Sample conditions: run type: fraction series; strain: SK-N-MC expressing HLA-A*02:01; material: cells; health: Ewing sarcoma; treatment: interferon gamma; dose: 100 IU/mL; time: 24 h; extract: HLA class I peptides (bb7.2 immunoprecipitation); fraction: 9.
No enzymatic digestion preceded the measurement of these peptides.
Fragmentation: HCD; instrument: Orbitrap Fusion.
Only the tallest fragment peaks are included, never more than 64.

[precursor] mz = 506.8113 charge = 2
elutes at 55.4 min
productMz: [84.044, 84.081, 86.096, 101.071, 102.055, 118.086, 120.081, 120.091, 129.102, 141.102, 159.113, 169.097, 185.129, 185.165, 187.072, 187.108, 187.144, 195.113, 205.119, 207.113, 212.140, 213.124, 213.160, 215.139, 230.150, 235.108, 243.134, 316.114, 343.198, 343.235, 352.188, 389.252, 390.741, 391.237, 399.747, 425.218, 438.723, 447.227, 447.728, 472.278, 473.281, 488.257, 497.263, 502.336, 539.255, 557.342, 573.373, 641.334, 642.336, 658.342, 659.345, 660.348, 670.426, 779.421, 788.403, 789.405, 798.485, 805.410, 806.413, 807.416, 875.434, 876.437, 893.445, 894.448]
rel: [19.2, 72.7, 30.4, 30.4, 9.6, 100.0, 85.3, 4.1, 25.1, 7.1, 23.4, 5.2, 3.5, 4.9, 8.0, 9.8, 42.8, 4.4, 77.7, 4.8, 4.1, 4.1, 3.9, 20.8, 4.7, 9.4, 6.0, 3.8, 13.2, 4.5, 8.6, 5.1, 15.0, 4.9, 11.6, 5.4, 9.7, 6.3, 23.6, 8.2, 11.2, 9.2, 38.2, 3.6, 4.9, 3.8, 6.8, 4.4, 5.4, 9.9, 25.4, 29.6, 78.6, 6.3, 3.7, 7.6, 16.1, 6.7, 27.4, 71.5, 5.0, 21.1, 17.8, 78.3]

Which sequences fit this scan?
- TLQPALRTL [firm]

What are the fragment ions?
| m/z | ion |
|---|---|
| 670.426 | y6 |
| 187.144 | a2 |
| 86.096 | imm L/I |
| 101.071 | imm Q |
| 215.139 | b2 |
| 84.044 | imm Q-NH3 |
| 798.485 | y7 |
| 390.741 | b7^2 |
| 343.198 | b3 |
| 399.747 | y7^2 |
| 573.373 | y5 |
| 389.252 | y3 |
| 391.237 | y7-NH3^2 |
| 502.336 | y4 |
Probable second peptide in the scan: KTLEGEFSV, 2+, precursor 505.26. Ions: y1 118.086, y2 205.119, b2 230.150, b3 343.235, y3 352.188, b4 472.278, b6 658.342, b7 805.410